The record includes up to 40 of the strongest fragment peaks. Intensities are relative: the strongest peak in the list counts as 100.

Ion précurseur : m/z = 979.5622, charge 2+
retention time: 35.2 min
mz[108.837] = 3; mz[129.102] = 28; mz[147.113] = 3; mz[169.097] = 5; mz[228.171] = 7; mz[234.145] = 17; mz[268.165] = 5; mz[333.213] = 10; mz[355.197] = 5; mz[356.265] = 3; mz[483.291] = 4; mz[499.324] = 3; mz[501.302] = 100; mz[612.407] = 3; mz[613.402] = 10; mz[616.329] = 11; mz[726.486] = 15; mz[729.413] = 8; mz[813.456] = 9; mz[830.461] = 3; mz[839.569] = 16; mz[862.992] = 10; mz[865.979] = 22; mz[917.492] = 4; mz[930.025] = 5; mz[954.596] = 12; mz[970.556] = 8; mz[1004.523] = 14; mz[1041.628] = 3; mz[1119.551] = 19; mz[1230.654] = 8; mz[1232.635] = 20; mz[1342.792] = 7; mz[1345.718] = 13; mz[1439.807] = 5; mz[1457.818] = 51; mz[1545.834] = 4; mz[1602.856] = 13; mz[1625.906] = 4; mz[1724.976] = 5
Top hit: VKKGSLLIDSSTIDPAVSK
Match confidence: 99%
Formula: C86H152N22O29
Theoretical neutral mass: 1957.1096 Da
Mass error: +0.1 ppm
Intensity explained: 96%
Bonds covered: 16 of 18
Neutral mass: 1957.110 Da
Order taken from the database: S5-L6, P15-A16
Explained peaks:
  147.113 y1
  234.145 y2
  333.213 y3
  501.302 y5
  616.329 y6
  729.413 y7
  830.461 y8
  917.492 y9
  1004.523 y10
  1119.551 y11
  1232.635 y12
  1345.718 y13
  1545.834 y15
  1602.856 y16
  865.979 y17++
  930.025 y18++
  228.171 b2
  356.265 b3
  613.402 b6
  726.486 b7
  839.569 b8
  954.596 b9
  1041.628 b10
  1342.792 b13
  1457.818 b14
  1625.906 b16
  813.456 b16++
  1724.976 b17
  862.992 b17++
  129.102 y1-H2O
  483.291 b5-NH3
  1439.807 b14-H2O
  970.556 p-H2O++
  169.097 int PA
  268.165 int PAV
  355.197 int PAVS

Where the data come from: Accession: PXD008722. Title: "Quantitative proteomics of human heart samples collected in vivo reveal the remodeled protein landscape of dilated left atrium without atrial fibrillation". Sample source (organism): Homo sapiens. Sample details: material: right atrium biopsy; clinical group: mitral valve regurgitation; fraction: 9. The digesting enzyme was trypsin. Peptides were fragmented with HCD and the spectra were recorded on Q Exactive.